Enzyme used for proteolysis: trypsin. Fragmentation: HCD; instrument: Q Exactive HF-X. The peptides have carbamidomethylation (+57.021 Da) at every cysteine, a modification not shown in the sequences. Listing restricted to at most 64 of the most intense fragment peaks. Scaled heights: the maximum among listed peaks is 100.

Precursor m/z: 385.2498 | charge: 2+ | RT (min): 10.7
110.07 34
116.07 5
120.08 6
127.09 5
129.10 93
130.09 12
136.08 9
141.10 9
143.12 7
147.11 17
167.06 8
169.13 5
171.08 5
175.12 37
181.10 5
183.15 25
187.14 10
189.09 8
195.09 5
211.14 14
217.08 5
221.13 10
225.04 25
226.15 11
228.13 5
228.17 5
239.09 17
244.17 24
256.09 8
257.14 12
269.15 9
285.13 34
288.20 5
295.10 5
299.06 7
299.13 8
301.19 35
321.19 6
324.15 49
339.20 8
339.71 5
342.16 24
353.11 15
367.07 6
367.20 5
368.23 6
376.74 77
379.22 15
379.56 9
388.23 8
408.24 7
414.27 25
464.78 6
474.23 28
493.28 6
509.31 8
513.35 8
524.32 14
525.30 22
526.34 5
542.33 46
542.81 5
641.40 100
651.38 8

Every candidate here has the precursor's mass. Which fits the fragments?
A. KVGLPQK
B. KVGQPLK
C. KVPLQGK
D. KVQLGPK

D, which is KVQLGPK.

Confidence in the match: 99%
Explained peaks: [(129.10, "y1-H2O"), (130.09, "y1-NH3"), (147.11, "y1"), (211.14, "b2-NH3"), (226.15, "b4-H2O++"), (228.17, "b2"), (244.17, "y2"), (301.19, "y3"), (339.20, "b3-NH3"), (376.74, "parent-NH3++"), (414.27, "y4"), (509.31, "b5-NH3"), (525.30, "y5-NH3"), (526.34, "b5"), (542.33, "y5"), (641.40, "y6")]